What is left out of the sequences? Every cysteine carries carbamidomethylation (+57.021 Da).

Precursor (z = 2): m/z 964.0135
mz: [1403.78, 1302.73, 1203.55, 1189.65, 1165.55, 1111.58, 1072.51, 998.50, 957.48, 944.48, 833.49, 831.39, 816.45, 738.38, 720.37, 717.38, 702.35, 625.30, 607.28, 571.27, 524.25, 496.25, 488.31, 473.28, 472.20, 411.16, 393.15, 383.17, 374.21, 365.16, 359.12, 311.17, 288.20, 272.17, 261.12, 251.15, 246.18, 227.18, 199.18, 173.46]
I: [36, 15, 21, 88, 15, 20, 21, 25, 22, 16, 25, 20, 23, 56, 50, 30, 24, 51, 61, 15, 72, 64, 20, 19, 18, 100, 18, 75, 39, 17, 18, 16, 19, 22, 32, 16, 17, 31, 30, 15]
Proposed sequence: GTDHITLPYIVNDELVK
Probability: 0.99
Alternatives: none in contention
Formula: C87H139N21O28; Explained intensity: 76%; Backbone bonds with an ion: 9 of 16; Protein's organism: Fusobacterium nucleatum; Precursor neutral mass: 1926.012 Da
Peak labels: 246.18 -> y2 +VK; 488.31 -> y4 +EL; 717.38 -> y6 +ND; 816.45 -> y7 +V; 1189.65 -> y10 +PYI; 1302.73 -> y11 +L; 1403.78 -> y12 +T; 411.16 -> b4; 524.25 -> b5 +I; 625.30 -> b6 +T; 738.38 -> b7 +L; 998.50 -> b9 +PY; 1111.58 -> b10 +I; 720.37 -> b13 2+ +VND; 393.15 -> b4-H2O; 607.28 -> b6-H2O; 383.17 -> a4; 496.25 -> a5; 251.15 -> internal-HI; 261.12 -> internal-PY; 359.12 -> internal-NDE; 374.21 -> internal-LPY; 472.20 -> internal-NDEL; 473.28 -> internal-PYIV; 702.35 -> internal-PYIVND

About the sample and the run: Organism of origin: Fusobacterium nucleatum subsp. nucleatum ATCC 23726. The sample: strain: ATCC 23726; material: cells; genome: NZ_CP028109.1. Digestion: trypsin. The spectra come from Orbitrap Fusion, and fragmentation was by HCD.